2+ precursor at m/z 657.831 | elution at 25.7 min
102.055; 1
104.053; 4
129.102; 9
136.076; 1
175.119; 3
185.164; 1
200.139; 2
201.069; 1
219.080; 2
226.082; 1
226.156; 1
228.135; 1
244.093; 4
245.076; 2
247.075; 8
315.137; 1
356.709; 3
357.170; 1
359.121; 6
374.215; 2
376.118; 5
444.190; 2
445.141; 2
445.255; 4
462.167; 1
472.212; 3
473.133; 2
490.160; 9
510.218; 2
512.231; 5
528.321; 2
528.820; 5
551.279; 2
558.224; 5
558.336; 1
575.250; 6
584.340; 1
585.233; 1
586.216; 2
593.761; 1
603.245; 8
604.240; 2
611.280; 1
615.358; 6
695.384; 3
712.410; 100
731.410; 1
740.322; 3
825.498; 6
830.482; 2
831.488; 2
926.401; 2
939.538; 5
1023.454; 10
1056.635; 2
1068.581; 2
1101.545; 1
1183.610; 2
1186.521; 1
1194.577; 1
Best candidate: MDENLPGLAAQR
ID confidence: firm
Not ruled out: none close
Chemical formula: C54H91N17O19S
Calculated mass: 1313.6398 Da
Intensity explained: 73%
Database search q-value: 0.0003
Protein match: Periplasmic chaperone PpiD (Celly_0796, F0RCF1)
Protein positions: 510-521
Species: Cellulophaga lytica
Measured neutral mass: 1313.647 Da
Termini: one end was not made by the enzyme
Residues the ladder does not order: A10-Q11
Ion assignments:
175.119  y1
374.215  y3
445.255  y4
558.336  y5
615.358  y6
712.410  y7
356.709  y7^2
825.498  y8
939.538  y9
1068.581  y10
1183.610  y11
247.075  b2
376.118  b3
490.160  b4
603.245  b5
695.384  y7-17
473.133  b4-17
585.233  b5-18
586.216  b5-17
219.080  a2
462.167  a4
575.250  a5
200.139  internal NL-28
226.082  internal EN-18
228.135  internal NL
244.093  internal EN
245.076  internal DE
359.121  internal DEN
102.055  imm(E)
104.053  imm(M)

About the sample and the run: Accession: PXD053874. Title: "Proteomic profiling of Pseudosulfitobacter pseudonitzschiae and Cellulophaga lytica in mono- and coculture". Species in the dataset: Cellulophaga lytica and Pseudosulfitobacter pseudonitzschiae. The sample was digested using trypsin. Instrument: Orbitrap Exploris 480, HCD.